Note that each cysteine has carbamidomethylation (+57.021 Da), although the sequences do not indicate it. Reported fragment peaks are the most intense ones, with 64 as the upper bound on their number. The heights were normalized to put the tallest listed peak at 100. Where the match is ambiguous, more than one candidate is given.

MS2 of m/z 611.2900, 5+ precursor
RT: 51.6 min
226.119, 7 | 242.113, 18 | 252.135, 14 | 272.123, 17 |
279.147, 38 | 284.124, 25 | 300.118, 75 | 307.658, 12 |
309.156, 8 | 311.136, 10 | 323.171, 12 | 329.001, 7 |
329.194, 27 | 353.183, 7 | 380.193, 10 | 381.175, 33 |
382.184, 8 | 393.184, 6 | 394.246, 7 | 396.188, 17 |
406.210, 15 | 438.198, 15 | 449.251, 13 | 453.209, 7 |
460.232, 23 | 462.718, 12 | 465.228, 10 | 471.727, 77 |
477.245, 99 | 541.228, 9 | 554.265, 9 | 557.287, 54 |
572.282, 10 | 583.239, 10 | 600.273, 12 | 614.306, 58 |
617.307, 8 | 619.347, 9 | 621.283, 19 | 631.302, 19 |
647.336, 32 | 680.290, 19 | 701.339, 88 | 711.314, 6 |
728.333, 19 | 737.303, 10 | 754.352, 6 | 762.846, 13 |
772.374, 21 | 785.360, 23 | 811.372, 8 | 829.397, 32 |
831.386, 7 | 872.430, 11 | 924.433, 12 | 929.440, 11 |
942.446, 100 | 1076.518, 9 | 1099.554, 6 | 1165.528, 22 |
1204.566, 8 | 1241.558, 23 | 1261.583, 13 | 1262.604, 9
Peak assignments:
  329.194 y_3+
  460.232 y_4+
  557.287 y_5+
  279.147 y_5++
  614.306 y_6+
  307.658 y_6++
  701.339 y_7+
  772.374 y_8+
  829.397 y_9+
  942.446 y_10+
  471.727 y_10++
  1241.558 y_13+
  621.283 y_13++
  762.846 y_16++
  811.372 y_17++
  1099.554 b_13+
  924.433 y_10-H2O+
  462.718 y_10-H2O++
  323.171 b_4-H2O+
  226.119 internal PQ
  242.113 internal P[+15.9949]GA
  252.135 internal GPP
  284.124 internal PGE
  300.118 internal GEP[+15.9949]
  309.156 internal GPPG
  380.193 internal PGPQ
  381.175 internal PPGE
  477.245 internal PPGAPG
  541.228 internal P[+15.9949]GEP[+15.9949]GA
  583.239 internal PGEP[+15.9949]GE
Ranking: {"GLP[+15.9949]GPPGAPGPQGFQGPPGEP[+15.9949]GEP[+15.9949]GASGPMGPR": "20%", "GLPGPPGAP[+15.9949]GPQGFQGPPGEP[+15.9949]GEP[+15.9949]GASGPMGPR": "5%", "GLPGPP[+15.9949]GAPGPQGFQGPPGEP[+15.9949]GEP[+15.9949]GASGPMGPR": "5%"}
Measured neutral mass: 3051.414 Da

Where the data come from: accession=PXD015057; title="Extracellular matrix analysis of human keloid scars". The specimen is from Homo sapiens. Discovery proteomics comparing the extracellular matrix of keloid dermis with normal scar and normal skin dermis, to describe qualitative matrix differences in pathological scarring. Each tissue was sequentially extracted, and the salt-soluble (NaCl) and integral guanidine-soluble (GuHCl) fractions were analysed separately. Conditions of this sample: material: dermis (de-epithelialized skin); extract: 4 M guanidine hydrochloride (integral ECM fraction). Digest: trypsin. Measurements were performed with Q Exactive as the instrument.